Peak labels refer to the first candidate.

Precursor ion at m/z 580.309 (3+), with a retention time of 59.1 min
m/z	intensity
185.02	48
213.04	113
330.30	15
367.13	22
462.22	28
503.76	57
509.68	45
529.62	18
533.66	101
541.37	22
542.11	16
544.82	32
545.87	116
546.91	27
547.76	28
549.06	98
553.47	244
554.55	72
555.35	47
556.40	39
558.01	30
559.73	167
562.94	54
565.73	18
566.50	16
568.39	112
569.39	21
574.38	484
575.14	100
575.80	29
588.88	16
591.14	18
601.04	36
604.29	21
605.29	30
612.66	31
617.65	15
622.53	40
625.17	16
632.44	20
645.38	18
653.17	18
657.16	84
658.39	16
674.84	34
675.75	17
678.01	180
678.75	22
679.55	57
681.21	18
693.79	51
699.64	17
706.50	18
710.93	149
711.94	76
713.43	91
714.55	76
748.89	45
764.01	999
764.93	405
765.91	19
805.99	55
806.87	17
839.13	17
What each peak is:
y11^2+: 657.16
y12^2+ +L: 713.43
b6: 764.01
precursor-18^3+: 574.38
b6 isotope: 764.93
Suggested sequence: (cam)-QKLEHAKEITEEAR - more likely than not, 70%; or QK(cam)LEHAKEITEEAR - less likely, 15%
The doubt is over which residue is modified.
Neutral mass: 1737.905 Da

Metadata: Peptides were generated by digestion with trypsin. Peptides were fragmented with CID. Fragment m/z values are accurate only to about 0.5.